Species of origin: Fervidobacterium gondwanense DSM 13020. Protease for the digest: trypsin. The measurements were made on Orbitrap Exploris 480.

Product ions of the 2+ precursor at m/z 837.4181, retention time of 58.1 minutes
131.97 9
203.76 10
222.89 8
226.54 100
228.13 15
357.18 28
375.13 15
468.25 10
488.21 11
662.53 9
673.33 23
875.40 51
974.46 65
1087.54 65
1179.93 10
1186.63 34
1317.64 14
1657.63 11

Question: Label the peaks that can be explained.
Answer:
ion	m/z
b2	228.13
b3	357.18
NEM internal	375.13
b4	488.21
y6	673.33
y8	875.40
y9	974.46
y10	1087.54
y11	1186.63
y12	1317.64

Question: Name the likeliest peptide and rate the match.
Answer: INEMVIVSDVNNGNR
Match confidence: 0.99

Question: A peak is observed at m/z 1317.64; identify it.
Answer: The annotation at m/z 1317.64 is y12, which stands for the last 12 residues (MVIVSDVNNGNR), charge 1+.

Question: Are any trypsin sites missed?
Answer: Missed sites: 0.

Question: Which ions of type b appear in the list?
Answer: b2, b3 and b4.